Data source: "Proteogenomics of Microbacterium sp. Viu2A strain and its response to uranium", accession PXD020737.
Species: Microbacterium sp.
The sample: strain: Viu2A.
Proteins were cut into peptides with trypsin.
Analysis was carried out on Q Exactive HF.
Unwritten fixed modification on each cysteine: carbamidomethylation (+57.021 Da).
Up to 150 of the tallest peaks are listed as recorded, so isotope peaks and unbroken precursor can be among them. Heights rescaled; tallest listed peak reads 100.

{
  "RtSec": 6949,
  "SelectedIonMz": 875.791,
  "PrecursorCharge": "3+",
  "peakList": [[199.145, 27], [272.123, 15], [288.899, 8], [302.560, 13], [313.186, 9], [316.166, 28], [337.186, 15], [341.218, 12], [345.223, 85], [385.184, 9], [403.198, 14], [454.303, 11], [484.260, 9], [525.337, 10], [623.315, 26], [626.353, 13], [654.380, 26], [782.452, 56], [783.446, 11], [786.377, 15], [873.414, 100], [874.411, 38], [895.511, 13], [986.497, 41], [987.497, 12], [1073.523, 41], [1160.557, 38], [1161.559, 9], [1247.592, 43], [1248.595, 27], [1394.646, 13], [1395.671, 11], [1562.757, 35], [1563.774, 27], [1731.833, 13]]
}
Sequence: VVIAAAEAGIPAPAFSSSLSYYDGIR
Confidence: secure
Mods: none; Calculated monoisotopic mass: 2624.3486 Da; Intensity explained: 86%; Backbone bonds with an ion: 16 of 25; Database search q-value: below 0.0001; Neutral mass: 2624.351 Da
Peaks accounted for:
| m/z | ion |
|---|---|
| 199.145 | b2 |
| 272.123 | AAE internal |
| 316.166 | PAF internal |
| 337.186 | PAPA internal |
| 345.223 | y3 |
| 385.184 | y6-NH3++ |
| 403.198 | PAFS internal |
| 454.303 | b5 |
| 525.337 | b6 |
| 623.315 | y5 |
| 654.380 | b7 |
| 782.452 | b9 |
| 786.377 | y6 |
| 873.414 | y7 |
| 874.411 | y7 isotope |
| 895.511 | b10 |
| 986.497 | y8 |
| 987.497 | y8 isotope |
| 1073.523 | y9 |
| 1160.557 | y10 |
| 1161.559 | y10 isotope |
| 1247.592 | y11 |
| 1248.595 | y11 isotope |
| 1394.646 | y12 |
| 1562.757 | y14 |